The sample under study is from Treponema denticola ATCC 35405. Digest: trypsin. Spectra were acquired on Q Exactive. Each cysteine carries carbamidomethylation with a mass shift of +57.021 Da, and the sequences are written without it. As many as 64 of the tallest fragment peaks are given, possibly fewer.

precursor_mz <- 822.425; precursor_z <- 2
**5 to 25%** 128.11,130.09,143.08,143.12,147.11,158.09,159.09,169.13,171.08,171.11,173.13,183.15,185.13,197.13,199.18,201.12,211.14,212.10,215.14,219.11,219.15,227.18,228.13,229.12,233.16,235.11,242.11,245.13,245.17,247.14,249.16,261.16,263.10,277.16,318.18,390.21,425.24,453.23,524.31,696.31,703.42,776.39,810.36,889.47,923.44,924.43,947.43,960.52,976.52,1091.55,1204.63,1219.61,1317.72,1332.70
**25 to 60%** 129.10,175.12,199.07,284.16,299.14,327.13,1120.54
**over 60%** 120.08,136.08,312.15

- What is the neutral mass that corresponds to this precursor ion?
  1642.835 Da, obtained as 2 × (m/z − 1.00728).

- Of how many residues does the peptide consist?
  It contains 13 residues.

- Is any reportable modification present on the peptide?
  Negative.

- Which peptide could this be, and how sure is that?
  YYLLDCITNLISR
Chance of being right: 0.99

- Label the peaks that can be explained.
  136.08 -> Imm-Y, 158.09 -> y1-NH3, 175.12 -> y1, 299.14 -> a2, 327.13 -> b2, 703.42 -> y6, 810.36 -> b6-H2O, 923.44 -> b7-H2O, 976.52 -> y8, 1091.55 -> y9, 1204.63 -> y10, 1317.72 -> y11

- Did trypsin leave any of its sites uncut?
  It has none.

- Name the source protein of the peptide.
  Adenosylcobinamide kinase (cobU, Q73K40), residues 73 to 85.

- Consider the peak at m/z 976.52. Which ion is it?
  What appears at m/z 976.52 is y8, namely the last 8 residues (CITNLISR), charge 1+.